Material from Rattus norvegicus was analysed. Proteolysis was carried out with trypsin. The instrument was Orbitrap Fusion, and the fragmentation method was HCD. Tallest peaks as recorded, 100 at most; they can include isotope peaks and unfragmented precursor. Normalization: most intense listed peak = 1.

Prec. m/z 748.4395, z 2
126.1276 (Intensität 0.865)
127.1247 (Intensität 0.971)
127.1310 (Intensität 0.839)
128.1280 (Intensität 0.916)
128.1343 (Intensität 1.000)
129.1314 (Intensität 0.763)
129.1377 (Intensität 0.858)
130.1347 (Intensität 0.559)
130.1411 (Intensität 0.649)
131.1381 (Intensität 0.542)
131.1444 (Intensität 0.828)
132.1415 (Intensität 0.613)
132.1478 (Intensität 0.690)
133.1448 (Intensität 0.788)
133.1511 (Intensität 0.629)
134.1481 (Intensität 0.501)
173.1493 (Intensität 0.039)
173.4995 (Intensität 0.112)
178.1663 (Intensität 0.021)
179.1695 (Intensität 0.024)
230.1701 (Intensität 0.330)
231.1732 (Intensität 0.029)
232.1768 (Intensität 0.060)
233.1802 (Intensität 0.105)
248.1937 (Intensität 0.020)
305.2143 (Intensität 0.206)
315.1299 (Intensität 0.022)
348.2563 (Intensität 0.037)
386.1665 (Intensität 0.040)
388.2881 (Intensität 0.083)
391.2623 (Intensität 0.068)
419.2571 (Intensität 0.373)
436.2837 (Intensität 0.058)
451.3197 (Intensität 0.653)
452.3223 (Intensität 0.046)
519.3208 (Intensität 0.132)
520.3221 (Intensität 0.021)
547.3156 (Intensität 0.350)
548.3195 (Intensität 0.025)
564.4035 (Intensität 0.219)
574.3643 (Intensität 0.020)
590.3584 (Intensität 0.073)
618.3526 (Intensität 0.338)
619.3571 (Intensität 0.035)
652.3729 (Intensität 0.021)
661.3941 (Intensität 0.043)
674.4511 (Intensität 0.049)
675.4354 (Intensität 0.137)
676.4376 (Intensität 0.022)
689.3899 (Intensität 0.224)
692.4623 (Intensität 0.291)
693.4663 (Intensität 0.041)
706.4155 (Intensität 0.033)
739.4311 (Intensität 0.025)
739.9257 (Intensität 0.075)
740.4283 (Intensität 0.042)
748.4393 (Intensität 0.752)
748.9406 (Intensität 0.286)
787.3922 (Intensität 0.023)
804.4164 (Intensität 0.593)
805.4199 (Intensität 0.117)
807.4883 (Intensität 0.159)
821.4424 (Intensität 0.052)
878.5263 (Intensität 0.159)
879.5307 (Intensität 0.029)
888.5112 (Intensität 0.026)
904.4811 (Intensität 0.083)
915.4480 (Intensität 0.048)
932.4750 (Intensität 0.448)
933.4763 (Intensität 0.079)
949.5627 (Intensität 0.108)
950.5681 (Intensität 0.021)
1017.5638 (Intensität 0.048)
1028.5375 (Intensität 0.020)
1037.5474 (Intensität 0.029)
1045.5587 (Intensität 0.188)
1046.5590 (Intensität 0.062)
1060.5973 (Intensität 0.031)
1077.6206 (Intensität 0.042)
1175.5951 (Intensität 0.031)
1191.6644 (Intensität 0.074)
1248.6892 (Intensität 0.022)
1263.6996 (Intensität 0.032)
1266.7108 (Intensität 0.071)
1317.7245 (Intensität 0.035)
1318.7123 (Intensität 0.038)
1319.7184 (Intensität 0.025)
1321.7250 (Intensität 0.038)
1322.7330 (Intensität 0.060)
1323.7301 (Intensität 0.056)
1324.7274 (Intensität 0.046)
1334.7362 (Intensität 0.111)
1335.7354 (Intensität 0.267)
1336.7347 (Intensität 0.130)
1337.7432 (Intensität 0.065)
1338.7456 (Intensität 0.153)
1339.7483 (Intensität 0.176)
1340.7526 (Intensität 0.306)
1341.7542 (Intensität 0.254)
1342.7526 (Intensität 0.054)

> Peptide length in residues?
It contains 8 residues.

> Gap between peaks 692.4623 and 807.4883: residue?
The gap equals 115.0260 and corresponds to aspartate (D), which has a residue mass of 115.0269.

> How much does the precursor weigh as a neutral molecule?
1494.864 Da, calculated as (m/z − 1.00728) × 2.

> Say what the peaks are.
128.1343 = reporter ion; 127.1247 = reporter ion; 128.1280 = reporter ion; 126.1276 = reporter ion; 129.1377 = reporter ion; 127.1310 = reporter ion; 131.1444 = reporter ion; 133.1448 = reporter ion; 129.1314 = reporter ion; 748.4393 = p^2; 132.1478 = reporter ion; 451.3197 = y1; 130.1411 = reporter ion; 133.1511 = reporter ion; 132.1415 = reporter ion; 804.4164 = b5; 130.1347 = reporter ion; 131.1381 = reporter ion; 134.1481 = reporter ion; 932.4750 = b6; 419.2571 = b1; 547.3156 = b2; 618.3526 = b3; 692.4623 = y3; 748.9406 = p^2+i; 689.3899 = b4; 564.4035 = y2; 305.2143 = intact tag; 1045.5587 = b7; 878.5263 = y5; 807.4883 = y4; 675.4354 = y3-17; 519.3208 = a2; 805.4199 = b5+i; 949.5627 = y6; 904.4811 = a6; 933.4763 = b6+i; 739.9257 = p-17^2; 590.3584 = a3; 391.2623 = a1; 1046.5590 = b7+i; 674.4511 = y3-18; 915.4480 = b6-17; 1017.5638 = a7; 452.3223 = y1+i; 661.3941 = a4; 740.4283 = p-17^2+i; 1077.6206 = y7; 693.4663 = y3+i; 386.1665 = internal-QAAD; 619.3571 = b3+i; 1060.5973 = y7-17; 879.5307 = y5+i; 739.4311 = p-18^2; 548.3195 = b2+i; 787.3922 = b5-17; 315.1299 = internal-ADQ; 676.4376 = y3-17+i; 950.5681 = y6+i; 520.3221 = a2+i; 1028.5375 = b7-17

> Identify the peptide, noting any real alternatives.
(tmtpro)-NQAADQIK(tmtpro), probability 99%

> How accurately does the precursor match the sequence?
The error is -0.5 ppm, given a calculated m/z of 748.4398.

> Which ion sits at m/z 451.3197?
For m/z 451.3197, the assignment is y1: the last residue (K), charge 1+.

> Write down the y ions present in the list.
y1, y2, y3, y4, y5, y6 and y7.